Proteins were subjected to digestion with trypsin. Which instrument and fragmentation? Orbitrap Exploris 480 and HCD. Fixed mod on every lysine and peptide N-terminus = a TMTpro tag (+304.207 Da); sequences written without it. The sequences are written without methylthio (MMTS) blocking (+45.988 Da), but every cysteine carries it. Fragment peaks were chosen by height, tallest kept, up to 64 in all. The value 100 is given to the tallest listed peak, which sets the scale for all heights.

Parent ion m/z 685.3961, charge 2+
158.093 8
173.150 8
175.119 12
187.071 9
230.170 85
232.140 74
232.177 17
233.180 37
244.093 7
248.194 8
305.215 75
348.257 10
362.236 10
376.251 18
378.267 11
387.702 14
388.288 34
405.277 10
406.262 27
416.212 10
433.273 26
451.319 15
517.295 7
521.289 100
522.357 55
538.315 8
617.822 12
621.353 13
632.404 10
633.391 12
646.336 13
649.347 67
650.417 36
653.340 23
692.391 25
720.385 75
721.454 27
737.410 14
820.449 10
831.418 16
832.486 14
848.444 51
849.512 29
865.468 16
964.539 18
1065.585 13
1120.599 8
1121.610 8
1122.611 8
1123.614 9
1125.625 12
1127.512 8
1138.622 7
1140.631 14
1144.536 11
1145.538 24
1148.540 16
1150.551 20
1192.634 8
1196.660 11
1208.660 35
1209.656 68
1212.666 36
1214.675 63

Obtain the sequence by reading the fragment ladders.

The uncharged mass of the precursor at m/z 685.3961 (2+) is 1368.778 Da.

y ladder as read from the C-terminus, with water plus a proton (19.018) as the base:
y2 522.357: +503.339 = a gap that fits A + K(+304.21) (order open)
y3 650.417: +128.060 = Q
y4 721.454: +71.037 = A
y5 849.512: +128.058 = Q
y6 964.539: +115.027 = D
From the last y ion to the intact peptide (MH+): 405.25 = T with the terminal +304.21

The b ladder begins at 1.007 (a proton) and is read from the N-terminus:
b1 406.262: +405.255 = T with the terminal +304.21
b2 521.289: +115.027 = D
b3 649.347: +128.058 = Q
b4 720.385: +71.038 = A
b5 848.444: +128.059 = Q
Delta (MH+ - H2O - last b): 503.33 = a gap that fits A + K(+304.21) (order open)

These singly charged ions give only part of the sequence: TDQAQ[503.339].

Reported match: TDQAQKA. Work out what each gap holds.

503.339 = K[TMTpro]A (calculated 503.339)
Total: 1368.786 Da calculated, 1368.778 Da from the precursor.

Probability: 98%
Marked peaks:
m/z 521.29: b2
m/z 305.22: tag ion
m/z 720.39: b4
m/z 649.35: b3
m/z 522.36: y2
m/z 848.44: b5
m/z 650.42: y3
m/z 849.51: y5
m/z 721.45: y4
m/z 406.26: b1
m/z 692.39: a4
m/z 964.54: y6
m/z 831.42: b5-17
m/z 832.49: y5-17
m/z 621.35: a3
m/z 633.39: y3-17
m/z 378.27: a1
m/z 632.40: y3-18
m/z 820.45: a5